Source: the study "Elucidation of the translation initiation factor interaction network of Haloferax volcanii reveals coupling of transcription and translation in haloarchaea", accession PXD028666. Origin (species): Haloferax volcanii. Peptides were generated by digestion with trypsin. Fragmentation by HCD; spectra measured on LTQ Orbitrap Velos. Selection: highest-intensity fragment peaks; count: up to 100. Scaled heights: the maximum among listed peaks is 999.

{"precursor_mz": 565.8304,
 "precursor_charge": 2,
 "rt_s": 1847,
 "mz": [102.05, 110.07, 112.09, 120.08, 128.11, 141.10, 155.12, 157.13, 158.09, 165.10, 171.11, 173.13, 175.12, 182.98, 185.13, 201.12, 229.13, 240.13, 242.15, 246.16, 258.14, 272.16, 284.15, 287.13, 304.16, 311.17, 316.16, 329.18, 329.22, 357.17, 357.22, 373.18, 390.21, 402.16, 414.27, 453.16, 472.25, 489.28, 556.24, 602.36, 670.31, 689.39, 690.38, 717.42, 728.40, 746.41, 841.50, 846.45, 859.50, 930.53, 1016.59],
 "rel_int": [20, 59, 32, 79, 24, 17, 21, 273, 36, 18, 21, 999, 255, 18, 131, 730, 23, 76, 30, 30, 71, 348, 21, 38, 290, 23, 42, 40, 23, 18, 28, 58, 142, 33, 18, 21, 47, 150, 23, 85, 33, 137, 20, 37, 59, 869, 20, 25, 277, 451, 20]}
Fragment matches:
  175.12 y1 +R
  246.16 y2 +A
  390.21 y4 +GS
  489.28 y5 +V
  602.36 y6 +L
  689.39 y7 +S
  746.41 y8 +G
  859.50 y9 +I
  930.53 y10 +A
  201.12 b2 +SI
  272.16 b3 +A
  158.09 y1-17
  229.13 y2-17
  316.16 y3-17
  373.18 y4-17
  472.25 y5-17
  728.40 y8-18
  173.13 a2
  157.13 internal IA-28
  171.11 internal IG
  185.13 internal IA
  240.13 internal IGS-18
  242.15 internal AIG
  258.14 internal IGS
  329.18 internal AIGS
  112.09 R-17 immonium
Possible identities:
  SIAIGSLVGSAR (secure)
Modifications: none; Chemical formula: C48H87N15O16; Theoretical neutral mass: 1129.6455 Da; Precursor error: +0.6 ppm; Share of listed intensity explained: 85%; Bond coverage: 9 of 11; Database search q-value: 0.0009; Measured neutral mass: 1129.646 Da; Termini: one end was not made by the enzyme